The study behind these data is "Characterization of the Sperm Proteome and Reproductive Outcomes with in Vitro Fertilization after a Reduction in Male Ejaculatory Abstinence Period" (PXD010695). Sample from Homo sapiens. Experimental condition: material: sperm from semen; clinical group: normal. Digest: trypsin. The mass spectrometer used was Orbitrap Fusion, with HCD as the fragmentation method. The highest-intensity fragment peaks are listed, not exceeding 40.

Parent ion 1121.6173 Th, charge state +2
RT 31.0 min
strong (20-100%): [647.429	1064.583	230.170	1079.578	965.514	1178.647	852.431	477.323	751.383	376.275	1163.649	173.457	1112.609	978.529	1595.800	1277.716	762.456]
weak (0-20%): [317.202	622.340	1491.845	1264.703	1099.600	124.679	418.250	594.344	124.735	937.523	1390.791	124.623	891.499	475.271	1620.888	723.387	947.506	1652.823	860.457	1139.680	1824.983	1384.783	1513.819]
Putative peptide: [TMT6plex]-STGFETLVVTSEDGITK[TMT6plex] (99%)
Modified residues: a TMT 6/10/11-plex tag on the N-terminus and a TMT 6/10/11-plex tag on K17; Elemental formula: C93[13C]8H166N20[15N]2O34; Monoisotopic mass: 2241.2146 Da; Intensity explained: 89%; Cleavages seen: 16 of 16; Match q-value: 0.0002; From protein: Enoyl-CoA delta isomerase 2 (ECI2, O75521); Protein positions: 136-152; Taxon: Homo sapiens; Order taken from the database: none
Peak labels:
230.170	cleaved tag
317.202	b1
376.275	y1
418.250	b2
475.271	b3
477.323	y2
594.344	a4
622.340	b4
647.429	y4
723.387	a5
751.383	b5
762.456	y5
852.431	b6
891.499	y6
937.523	a7
947.506	b7-H2O
965.514	b7
978.529	y7
1064.583	b8
1079.578	y8
1112.609	precursor-H2O++
1163.649	b9
1178.647	y9
1264.703	b10
1277.716	y10
1390.791	y11
1491.845	y12
1595.800	b13
1620.888	y13
1652.823	b14
1824.983	y15